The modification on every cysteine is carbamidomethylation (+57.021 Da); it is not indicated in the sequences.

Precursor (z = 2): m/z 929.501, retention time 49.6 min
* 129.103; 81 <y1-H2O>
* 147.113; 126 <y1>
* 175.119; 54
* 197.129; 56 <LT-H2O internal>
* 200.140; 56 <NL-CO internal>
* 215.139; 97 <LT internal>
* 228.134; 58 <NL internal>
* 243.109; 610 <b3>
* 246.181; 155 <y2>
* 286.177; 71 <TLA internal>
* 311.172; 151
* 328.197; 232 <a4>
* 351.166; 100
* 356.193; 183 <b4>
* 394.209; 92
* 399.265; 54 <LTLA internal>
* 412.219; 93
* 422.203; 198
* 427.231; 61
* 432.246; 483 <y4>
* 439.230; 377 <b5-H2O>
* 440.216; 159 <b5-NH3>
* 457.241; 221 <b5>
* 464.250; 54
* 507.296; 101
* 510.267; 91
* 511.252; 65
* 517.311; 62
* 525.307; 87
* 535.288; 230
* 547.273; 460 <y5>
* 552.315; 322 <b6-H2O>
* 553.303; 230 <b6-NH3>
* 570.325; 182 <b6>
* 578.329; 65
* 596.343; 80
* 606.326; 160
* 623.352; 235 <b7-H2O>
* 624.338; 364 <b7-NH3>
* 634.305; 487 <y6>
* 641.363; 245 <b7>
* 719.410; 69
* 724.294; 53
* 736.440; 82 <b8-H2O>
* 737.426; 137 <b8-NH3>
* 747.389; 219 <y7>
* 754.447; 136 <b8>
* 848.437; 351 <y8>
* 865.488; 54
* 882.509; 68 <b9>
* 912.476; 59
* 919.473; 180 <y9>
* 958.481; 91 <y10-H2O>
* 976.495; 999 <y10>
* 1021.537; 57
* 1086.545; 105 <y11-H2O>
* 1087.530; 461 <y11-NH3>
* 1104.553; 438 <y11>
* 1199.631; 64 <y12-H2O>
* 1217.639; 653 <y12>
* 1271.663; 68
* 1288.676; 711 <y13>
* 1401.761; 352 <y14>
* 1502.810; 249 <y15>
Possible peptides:
1. AGNLTLALQGATLSN(+0.98)GEVK (confidence 0.99)
Mods: deamidation on N15 | Molecular formula: C79H136N22O29 | Calculated mass: 1856.9844 Da | Intensity explained: 84% | Neutral mass: 1856.987 Da

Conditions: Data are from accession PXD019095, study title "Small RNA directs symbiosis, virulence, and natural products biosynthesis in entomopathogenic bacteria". The sample comes from Photorhabdus laumondii. The proteins had been digested by trypsin. Mass spectrometer used: Q Exactive.